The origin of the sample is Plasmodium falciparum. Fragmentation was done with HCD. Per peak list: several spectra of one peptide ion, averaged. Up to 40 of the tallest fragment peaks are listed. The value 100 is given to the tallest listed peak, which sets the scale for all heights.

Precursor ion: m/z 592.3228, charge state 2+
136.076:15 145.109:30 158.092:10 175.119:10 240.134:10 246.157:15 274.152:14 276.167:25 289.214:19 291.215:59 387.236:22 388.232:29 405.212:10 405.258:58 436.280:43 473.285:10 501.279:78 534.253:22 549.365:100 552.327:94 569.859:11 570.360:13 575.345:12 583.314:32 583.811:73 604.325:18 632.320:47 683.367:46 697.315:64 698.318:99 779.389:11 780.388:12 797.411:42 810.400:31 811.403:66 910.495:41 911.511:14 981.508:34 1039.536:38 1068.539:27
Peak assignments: 552.327 is y(3); 501.279 is b(3); 583.811 is precursor-NH3++; 291.215 is y(1); 405.258 is y(2); 632.320 is b(4); 683.367 is y(4); 797.411 is y(5); 910.495 is y(6); 583.314 is precursor-H2O++; 145.109 is intact tag; 388.232 is y(2)-NH3; 387.236 is b(2); 604.325 is a(4); 246.157 is a(1); 274.152 is b(1); 911.511 is y(6) isotope; 780.388 is y(5)-NH3; 779.389 is b(5); 473.285 is a(3)
Call: (itraq4)-ELNMFNK(itraq4) 0.99
PTMs: an iTRAQ 4-plex tag on the N-terminus and an iTRAQ 4-plex tag on K7; Monoisotopic mass: 1182.6311 Da; Bonds covered: 6 of 6; Order not shown by the fragments: none